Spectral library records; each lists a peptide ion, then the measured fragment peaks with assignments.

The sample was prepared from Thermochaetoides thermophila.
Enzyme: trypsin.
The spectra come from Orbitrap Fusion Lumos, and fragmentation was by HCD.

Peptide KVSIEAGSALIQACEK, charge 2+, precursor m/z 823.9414
183.149(18.3)
197.165(6.0)
200.175(11.5) <a2>
201.123(10.2) <int. SI>
210.160(11.3) <b2-H2O>
211.144(6.6) <b2-NH3>
213.123(7.6)
228.170(20.8) <b2>
240.134(4.9)
242.150(5.3) <int. IQ>
258.144(9.0) <y2-H2O>
276.155(10.2) <y2>
282.181(4.9)
315.202(12.7) <b3>
329.182(5.1) <int. GSAL>
330.165(9.4) <int. SIE>
365.255(4.6)
379.165(22.2) <y3>
382.281(5.3)
398.167(6.8)
400.219(7.0)
400.292(23.1) <a4>
401.203(5.3) <int. SIEA>
428.286(14.0) <b4>
432.154(6.1) <int. QACE>
432.190(6.6) <y4-H2O>
450.201(33.2) <y4>
511.251(9.0)
529.261(5.9)
529.334(9.8) <a5>
557.329(10.7) <b5>
560.249(11.8) <y5-H2O>
561.234(21.9) <y5-NH3>
578.260(46.4) <y5>
580.272(5.5)
598.283(8.1)
600.370(6.5) <a6>
616.294(4.6)
628.366(14.6) <b6>
642.346(6.4)
685.386(6.1) <b7>
691.344(33.2) <y6>
711.364(6.6)
729.377(6.2)
772.419(5.7) <b8>
804.428(18.9) <y7>
814.936(15.3) <prec-H2O 2+>
843.456(18.5) <b9>
875.465(18.7) <y8>
928.545(5.7) <a10>
956.540(35.3) <b10>
962.496(21.9) <y9>
1019.518(70.0) <y10>
1069.623(24.4) <b11>
1090.555(88.3) <y11>
1197.682(10.2) <b12>
1201.587(14.2) <y12-H2O>
1219.597(84.4) <y12>
1268.718(5.0) <b13>
1332.680(23.6) <y13>
1401.702(9.3) <y14-H2O>
1419.713(100.0) <y14>
1500.775(6.4) <b15>
1518.781(23.7) <y15>
Conf.: 99%

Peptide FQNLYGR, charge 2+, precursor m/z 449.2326
186.091(2.5)
200.139(4.1) <int. NL-CO>
215.114(3.6) <y2-NH3>
225.098(1.1)
226.082(1.8)
228.134(4.9) <int. NL>
231.113(1.3)
232.140(13.2) <y2>
242.081(6.9)
243.109(2.1) <int. QN>
248.139(2.0) <a2>
259.108(11.6) <b2-NH3>
276.134(18.9) <b2>
294.145(1.1)
311.171(1.7)
339.166(2.6)
358.180(1.7)
366.693(11.3)
367.190(1.2)
373.151(2.0) <b3-NH3>
378.177(7.5) <y3-NH3>
390.177(4.4) <b3>
391.198(3.0) <int. NLY>
395.204(21.9) <y3>
431.713(1.1)
432.206(1.1)
457.208(2.6)
491.261(1.1) <y4-NH3>
501.245(1.1)
508.288(19.1) <y4>
518.273(1.4)
588.279(1.7)
604.322(1.0)
605.304(13.5) <y5-NH3>
622.331(100.0) <y5>
633.299(2.4)
716.336(4.3)
732.378(1.7)
733.362(34.7) <y6-NH3>
750.388(16.4) <y6>
761.357(5.9)
Conf.: 99%

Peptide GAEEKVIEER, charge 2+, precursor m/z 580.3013
183.537(8.7)
192.338(9.0)
207.113(12.9)
215.140(12.6)
221.129(25.9)
228.134(11.6)
235.119(10.4)
240.134(12.4) <int. EK-H2O>
241.082(12.5) <int. EE-H2O>
249.124(16.0) <b5-H2O 2+>
256.129(16.0)
258.108(21.0) <b3>
258.144(13.1) <int. EK>
259.092(11.7) <int. EE>
304.161(50.9) <y2>
309.635(11.2)
373.672(10.6)
387.228(14.3) <y6 2+>
409.231(25.5)
433.202(17.0) <y3>
442.746(15.6) <y7-H2O 2+>
496.262(40.4)
498.262(15.1)
507.227(12.7)
507.268(29.3) <y8-H2O 2+>
516.273(14.9) <y8 2+>
544.224(14.7)
546.287(54.2) <y4>
547.716(11.2)
564.754(17.9)
565.253(31.5)
569.323(28.3)
574.636(28.8)
598.327(12.9)
609.347(42.2)
614.317(22.6) <b6>
638.002(14.5)
645.355(100.0) <y5>
738.390(31.8)
745.879(12.4)
760.391(12.2)
773.451(52.1) <y6>
808.413(25.4)
808.913(27.5)
811.420(14.2)
856.441(15.0) <b8>
885.457(32.2) <y7-NH3>
885.760(13.4)
902.491(22.4) <y7>
986.506(17.1)
1013.520(14.6) <y8-H2O>
Conf.: 99%